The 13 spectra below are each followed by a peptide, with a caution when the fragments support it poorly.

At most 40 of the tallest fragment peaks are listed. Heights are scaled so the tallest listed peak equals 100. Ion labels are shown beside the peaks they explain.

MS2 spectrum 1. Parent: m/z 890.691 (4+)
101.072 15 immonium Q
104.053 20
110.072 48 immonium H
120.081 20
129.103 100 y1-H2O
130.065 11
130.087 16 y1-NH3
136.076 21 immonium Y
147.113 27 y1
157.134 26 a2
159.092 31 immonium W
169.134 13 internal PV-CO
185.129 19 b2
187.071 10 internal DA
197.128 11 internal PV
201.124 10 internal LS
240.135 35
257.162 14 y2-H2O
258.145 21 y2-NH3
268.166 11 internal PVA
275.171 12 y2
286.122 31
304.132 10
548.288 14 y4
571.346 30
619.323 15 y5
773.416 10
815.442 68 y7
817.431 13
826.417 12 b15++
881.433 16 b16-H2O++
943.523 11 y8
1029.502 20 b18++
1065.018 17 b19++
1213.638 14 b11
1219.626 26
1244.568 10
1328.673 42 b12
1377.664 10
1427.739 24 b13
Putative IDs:
1. ALLSSLRDEIDDVHSQYDAATGEEKPVASWQK with an M+1 precursor - 90%

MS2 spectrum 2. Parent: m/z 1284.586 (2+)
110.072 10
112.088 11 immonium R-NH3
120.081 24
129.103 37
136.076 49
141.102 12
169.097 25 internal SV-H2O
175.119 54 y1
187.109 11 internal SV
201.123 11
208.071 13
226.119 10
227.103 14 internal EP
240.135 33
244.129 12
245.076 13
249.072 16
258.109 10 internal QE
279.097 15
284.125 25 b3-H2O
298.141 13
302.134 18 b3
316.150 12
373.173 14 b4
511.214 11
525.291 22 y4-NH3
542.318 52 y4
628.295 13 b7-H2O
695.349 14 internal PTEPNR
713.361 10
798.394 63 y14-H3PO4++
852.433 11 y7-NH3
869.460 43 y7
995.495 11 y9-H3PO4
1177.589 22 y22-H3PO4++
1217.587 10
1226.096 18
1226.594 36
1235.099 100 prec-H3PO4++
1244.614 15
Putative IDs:
1. DSVASSVLDTLQEEGS[Phospho]PTEPNRR with an M+1 precursor - 90%

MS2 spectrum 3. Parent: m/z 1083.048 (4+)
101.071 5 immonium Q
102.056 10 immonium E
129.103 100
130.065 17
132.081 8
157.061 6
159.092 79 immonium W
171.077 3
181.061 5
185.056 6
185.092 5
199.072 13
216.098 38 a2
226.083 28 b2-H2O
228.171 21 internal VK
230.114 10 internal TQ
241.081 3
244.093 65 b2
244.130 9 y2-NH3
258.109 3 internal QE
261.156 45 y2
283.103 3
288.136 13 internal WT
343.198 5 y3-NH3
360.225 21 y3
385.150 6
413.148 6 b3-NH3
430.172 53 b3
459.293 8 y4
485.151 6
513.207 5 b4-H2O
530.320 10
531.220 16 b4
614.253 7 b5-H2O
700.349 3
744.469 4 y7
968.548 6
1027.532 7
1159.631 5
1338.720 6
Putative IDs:
1. NEWTTQEEDVPYLRPLIDQIEAEAAEKDALDTLAVVKN with an M+2 precursor - 55%

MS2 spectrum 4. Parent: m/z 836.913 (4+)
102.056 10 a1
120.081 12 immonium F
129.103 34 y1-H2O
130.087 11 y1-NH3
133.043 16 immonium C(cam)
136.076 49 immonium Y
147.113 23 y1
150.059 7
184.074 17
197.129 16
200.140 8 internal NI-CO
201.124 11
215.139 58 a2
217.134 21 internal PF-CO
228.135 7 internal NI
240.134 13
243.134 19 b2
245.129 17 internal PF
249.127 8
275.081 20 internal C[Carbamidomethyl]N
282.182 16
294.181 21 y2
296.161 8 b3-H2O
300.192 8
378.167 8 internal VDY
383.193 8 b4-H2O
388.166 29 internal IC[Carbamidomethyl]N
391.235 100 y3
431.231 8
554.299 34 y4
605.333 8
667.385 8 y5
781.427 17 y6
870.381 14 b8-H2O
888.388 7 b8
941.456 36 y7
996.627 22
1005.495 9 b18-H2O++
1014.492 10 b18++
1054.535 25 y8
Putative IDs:
1. ELASDEKDLAEQNIEKVDYVIC[Carbamidomethyl]NLYPFK with an M+1 precursor - 80%

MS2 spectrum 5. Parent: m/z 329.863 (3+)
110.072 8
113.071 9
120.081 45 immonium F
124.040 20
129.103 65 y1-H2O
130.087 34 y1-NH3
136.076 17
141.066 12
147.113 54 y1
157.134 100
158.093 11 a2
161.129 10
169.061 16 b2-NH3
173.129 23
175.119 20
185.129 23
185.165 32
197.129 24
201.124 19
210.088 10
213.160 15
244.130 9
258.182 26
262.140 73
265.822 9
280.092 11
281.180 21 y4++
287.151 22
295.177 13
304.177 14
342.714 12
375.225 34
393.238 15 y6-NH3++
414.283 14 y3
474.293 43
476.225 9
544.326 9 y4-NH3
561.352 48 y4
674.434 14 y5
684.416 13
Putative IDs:
1. NAQLFR[Methyl]PK - 50%

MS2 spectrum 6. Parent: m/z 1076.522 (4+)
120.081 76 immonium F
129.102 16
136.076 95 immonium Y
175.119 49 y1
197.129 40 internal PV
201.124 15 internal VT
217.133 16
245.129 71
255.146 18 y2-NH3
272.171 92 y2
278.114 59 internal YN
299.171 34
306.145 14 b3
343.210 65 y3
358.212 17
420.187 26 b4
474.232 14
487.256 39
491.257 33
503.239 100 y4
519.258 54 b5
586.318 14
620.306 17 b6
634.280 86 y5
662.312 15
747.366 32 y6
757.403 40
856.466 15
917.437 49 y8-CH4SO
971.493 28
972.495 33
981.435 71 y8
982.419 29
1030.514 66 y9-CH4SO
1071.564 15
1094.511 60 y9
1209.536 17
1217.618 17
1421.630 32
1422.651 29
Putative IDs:
1. AAYNVTTSSDPVIQELAEKDEATIFATDNILSM[Oxidation]LMC[Carbamidomethyl]APR with an M+1 precursor - 80%
2. AAYNVTTSSDPVIQELAEKDEATIFATDN[Deamidated]ILSM[Oxidation]LMC[Carbamidomethyl]APR - 5%

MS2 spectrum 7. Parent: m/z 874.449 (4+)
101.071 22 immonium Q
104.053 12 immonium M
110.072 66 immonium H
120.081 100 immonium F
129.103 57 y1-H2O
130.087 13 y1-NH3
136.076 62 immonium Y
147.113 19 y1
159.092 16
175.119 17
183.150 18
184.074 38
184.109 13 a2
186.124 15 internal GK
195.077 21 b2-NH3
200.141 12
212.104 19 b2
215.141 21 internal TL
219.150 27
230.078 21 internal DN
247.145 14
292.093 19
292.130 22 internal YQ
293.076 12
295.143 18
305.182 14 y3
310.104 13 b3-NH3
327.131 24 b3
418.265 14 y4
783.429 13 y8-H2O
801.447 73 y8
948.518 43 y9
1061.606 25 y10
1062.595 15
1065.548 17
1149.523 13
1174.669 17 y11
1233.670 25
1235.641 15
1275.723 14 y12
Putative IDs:
1. NPDNVTLYQFMGKDNVPFHTIIFPGTQLGTK with an M+2 precursor - 80%
2. NPDNVTLYQFMGKDN[Deamidated]VPFHTIIFPGTQLGTK with an M+1 precursor - 5%

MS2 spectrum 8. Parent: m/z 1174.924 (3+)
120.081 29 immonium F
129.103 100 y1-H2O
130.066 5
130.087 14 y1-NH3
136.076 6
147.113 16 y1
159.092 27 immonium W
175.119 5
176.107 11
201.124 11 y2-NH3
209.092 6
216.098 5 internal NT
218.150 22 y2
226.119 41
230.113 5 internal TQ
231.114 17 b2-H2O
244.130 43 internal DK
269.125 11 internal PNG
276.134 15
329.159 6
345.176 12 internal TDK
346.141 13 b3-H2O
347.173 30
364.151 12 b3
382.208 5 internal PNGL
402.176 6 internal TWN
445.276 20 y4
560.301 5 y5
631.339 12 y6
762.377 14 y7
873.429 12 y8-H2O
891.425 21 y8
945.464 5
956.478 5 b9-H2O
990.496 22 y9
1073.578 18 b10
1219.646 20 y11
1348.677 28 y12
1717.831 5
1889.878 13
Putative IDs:
1. FTDKPNGLTVTQTWNTANALETKVEMADNLAK with an M+1 precursor - 70%
2. FTDKPNGLTVTQTWNTAN[Deamidated]ALETKVEMADNLAK - 10%
3. FTDKPNGLTVTQTWN[Deamidated]TANALETKVEMADNLAK - 10%

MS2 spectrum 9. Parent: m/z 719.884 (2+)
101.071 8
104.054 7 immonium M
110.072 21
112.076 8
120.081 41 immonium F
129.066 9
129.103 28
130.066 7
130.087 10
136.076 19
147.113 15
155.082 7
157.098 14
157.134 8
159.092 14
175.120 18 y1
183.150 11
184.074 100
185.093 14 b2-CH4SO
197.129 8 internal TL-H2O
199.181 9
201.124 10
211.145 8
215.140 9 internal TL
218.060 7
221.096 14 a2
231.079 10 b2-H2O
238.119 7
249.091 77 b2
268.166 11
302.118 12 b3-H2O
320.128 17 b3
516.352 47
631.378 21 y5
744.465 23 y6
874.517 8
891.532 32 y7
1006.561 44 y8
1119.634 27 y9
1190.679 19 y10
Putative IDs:
1. M[Oxidation]TALDFID[Methyl]TLIR - 40%
2. M[Oxidation]TALDFIDTLIR[Methyl] - 10%

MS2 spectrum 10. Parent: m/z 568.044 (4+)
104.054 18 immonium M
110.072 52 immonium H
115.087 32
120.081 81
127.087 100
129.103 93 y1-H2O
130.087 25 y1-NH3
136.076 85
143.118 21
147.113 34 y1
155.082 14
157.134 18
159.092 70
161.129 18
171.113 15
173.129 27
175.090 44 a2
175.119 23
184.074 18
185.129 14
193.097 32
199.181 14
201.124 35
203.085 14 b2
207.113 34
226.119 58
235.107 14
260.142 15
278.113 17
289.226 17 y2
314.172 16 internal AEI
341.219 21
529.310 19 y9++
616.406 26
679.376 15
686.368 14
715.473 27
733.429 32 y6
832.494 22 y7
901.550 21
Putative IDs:
1. AMLEHSLVESDPQVAEIMK[Methyl]K - 20%
2. AMLEHSLVESDPQVAE[Methyl]IMKK - 15%

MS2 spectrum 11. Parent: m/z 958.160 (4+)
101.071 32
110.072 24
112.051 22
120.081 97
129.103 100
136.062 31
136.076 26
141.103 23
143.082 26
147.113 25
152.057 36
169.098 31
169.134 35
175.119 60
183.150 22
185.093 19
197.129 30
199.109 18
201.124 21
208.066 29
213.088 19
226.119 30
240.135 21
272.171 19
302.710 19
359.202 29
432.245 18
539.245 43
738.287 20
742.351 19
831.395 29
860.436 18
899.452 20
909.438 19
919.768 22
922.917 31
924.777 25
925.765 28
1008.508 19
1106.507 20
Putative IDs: unassigned

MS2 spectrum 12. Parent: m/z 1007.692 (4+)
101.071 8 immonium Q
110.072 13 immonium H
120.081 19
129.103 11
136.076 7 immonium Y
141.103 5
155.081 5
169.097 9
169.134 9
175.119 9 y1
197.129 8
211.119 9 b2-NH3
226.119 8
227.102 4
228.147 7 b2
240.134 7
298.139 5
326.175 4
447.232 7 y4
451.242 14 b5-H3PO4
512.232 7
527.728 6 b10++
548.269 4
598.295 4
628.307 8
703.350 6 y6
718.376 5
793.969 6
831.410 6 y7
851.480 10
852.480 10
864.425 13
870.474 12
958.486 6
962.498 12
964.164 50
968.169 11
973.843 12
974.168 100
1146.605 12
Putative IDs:
1. ARPGS[Phospho]PSSPHIGLGVMS[Phospho]PTHDGGIYNDNGYQQQSANR with an M+2 precursor - 30%
2. ARPGSPSS[Phospho]PHIGLGVMS[Phospho]PTHDGGIYNDNGYQQQSANR with an M+2 precursor - 5%

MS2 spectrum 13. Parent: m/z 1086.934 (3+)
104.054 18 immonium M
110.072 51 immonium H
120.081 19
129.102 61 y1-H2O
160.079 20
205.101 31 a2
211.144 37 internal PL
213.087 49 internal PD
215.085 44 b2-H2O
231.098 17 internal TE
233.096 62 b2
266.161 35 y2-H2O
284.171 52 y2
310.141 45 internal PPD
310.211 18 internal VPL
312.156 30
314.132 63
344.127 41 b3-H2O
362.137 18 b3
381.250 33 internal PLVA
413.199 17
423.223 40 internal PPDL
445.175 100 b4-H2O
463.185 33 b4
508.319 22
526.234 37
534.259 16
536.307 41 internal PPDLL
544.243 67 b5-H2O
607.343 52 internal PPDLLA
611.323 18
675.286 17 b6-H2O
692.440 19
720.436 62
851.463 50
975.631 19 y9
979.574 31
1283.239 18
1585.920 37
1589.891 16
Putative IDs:
1. MTETVMPPDLLALMKPEWVVPLVAVLVHK with an M+2 precursor - 90%

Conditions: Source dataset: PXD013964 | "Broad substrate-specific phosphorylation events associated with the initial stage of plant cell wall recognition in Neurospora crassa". Sample from Neurospora crassa. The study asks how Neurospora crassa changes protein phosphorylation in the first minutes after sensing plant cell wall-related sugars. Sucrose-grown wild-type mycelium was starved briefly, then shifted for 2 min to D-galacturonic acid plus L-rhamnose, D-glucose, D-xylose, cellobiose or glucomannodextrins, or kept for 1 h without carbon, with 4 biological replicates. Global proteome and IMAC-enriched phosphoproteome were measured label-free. The protein sample was treated with trypsin for digestion. Measurements were performed with Q Exactive as the instrument.